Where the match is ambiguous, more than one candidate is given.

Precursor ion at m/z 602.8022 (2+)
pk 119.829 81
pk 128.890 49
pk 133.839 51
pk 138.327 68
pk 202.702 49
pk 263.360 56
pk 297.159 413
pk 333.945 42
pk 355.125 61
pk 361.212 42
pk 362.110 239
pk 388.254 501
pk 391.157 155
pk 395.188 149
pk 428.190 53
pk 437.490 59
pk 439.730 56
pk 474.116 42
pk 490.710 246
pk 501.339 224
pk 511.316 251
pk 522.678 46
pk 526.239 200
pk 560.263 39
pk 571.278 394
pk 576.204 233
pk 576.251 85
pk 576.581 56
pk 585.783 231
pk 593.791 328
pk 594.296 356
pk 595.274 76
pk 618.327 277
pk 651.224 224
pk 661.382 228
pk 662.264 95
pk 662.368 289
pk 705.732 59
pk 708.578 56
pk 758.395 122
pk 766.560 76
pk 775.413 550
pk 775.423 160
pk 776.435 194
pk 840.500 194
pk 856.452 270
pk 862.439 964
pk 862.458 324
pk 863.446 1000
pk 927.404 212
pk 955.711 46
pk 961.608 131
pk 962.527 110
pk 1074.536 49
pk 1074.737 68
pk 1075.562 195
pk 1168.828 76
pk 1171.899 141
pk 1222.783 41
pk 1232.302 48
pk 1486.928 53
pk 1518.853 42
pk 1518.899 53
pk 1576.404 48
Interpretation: ENVSNC[Carbamidomethyl]IQLK
ID confidence: 0.99
Also possible: none close
Chemical formula: C49H85N15O18S
Precursor mass error: -1.6 ppm
Taxon: Homo sapiens
Precursor neutral mass: 1203.590 Da
Order not shown by the fragments: N2-V3, Q8-K10
Identified fragments: internal-SNC[Carbamidomethyl] at 362.110, y3 at 388.254, y4 at 501.339, p-H2O++ at 593.791, p-NH3++ at 594.296, y5 at 661.382, y6-NH3 at 758.395, y6 at 775.413, y7 at 862.439, y7 isotope at 863.446, b8-H2O at 927.404, y9 at 1075.562

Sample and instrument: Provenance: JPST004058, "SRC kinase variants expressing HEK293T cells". Sample from Homo sapiens. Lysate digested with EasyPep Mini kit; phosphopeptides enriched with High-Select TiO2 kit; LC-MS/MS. Conditions of this sample: strain: HEK293T; material: cell lysate; extract: TiO2 phosphopeptide enrichment. The peptides come from proteins digested with trypsin.